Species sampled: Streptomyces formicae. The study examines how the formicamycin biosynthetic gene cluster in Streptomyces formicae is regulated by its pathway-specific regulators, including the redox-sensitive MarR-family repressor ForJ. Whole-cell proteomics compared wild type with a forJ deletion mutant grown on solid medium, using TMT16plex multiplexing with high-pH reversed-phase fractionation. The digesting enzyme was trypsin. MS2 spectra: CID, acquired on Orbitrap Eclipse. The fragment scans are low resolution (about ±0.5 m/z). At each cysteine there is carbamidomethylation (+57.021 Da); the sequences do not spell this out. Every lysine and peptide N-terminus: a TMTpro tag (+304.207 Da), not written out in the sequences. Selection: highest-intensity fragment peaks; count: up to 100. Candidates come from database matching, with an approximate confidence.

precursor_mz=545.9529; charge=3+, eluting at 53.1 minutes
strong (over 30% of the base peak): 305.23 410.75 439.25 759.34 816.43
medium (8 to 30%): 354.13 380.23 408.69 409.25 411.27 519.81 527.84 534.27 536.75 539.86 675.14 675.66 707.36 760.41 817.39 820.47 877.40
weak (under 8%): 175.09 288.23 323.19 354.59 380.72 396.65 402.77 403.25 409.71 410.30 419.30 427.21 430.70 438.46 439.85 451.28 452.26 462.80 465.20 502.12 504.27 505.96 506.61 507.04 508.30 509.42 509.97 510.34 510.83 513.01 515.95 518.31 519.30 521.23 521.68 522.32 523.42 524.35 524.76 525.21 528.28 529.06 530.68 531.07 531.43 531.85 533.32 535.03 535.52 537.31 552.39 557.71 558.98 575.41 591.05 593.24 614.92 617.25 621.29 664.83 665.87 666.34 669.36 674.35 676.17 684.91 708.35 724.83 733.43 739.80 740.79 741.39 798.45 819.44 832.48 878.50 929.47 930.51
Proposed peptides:
  CQNLGPSATDLR, 0.99
PTMs: only the fixed ones | Formula: C61[13C]7H115N19[15N]2O23S | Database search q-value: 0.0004 | Protein: Uncharacterized protein (KY5_3558c, A0A291QAN4)
Peak annotations: b4++ = 410.75; y8 = 816.43; b5++ = 439.25; y7 = 759.34; y7++ = 380.23; b10++ = 675.14; y8++ = 408.69; p-H2O+++ = 539.86; b3 = 707.36; b5 = 877.40; y8 iso1 = 817.39; b4 = 820.47; y7 iso1 = 760.41; y4 = 504.27; y2 = 288.23; y3 = 403.25; b5 iso1 = 878.50; b3 iso1 = 708.35; y9 = 929.47; y1 = 175.09; b2 = 593.24